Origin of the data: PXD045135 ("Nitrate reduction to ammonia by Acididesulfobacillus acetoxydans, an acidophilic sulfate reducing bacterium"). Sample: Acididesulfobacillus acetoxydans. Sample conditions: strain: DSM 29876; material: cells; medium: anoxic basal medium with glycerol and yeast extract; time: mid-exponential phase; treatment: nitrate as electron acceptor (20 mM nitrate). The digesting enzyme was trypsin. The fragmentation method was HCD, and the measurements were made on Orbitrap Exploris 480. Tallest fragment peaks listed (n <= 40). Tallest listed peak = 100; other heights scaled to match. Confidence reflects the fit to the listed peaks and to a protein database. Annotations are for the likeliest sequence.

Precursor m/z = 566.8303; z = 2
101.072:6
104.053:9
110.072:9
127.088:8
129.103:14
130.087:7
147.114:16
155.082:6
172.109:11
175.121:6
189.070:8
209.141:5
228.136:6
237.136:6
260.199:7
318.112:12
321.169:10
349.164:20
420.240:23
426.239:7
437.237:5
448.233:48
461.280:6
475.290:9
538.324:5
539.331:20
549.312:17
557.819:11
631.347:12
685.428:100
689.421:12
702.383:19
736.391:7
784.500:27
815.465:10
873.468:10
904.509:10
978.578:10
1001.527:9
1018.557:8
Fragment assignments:
ion	m/z
imm(Q)	101.072
imm(H)	110.072
a2	127.088
y1-H2O	129.103
y1-NH3	130.087
y1	147.114
b2	155.082
HV-CO internal	209.141
HV internal	237.136
y2	260.199
a4	321.169
b4	349.164
a5	420.240
PLSQ internal	426.239
b9^2	437.237
b5	448.233
y8^2	461.280
y4	475.290
y10^2	538.324
y6	685.428
y7	784.500
b9	873.468
y9	978.578
Sequence: GPGHVPLSQLK, near certain
Mods: none | Chemical formula: C51H85N15O14 | Calculated mass: 1131.6400 Da | Precursor error: +5.3 ppm | Bond coverage: 8 of 10 | Taxon: Acididesulfobacillus acetoxydans | Measured neutral mass: 1131.646 Da | Stretches of unproven order: P6-L7, S8-Q9
Probably mixed in: MGELAGQEAVK (2+, m/z 566.79): b2 189.070, b3 318.112, y6 631.347, y7 702.383, y8 815.465, y10 1001.527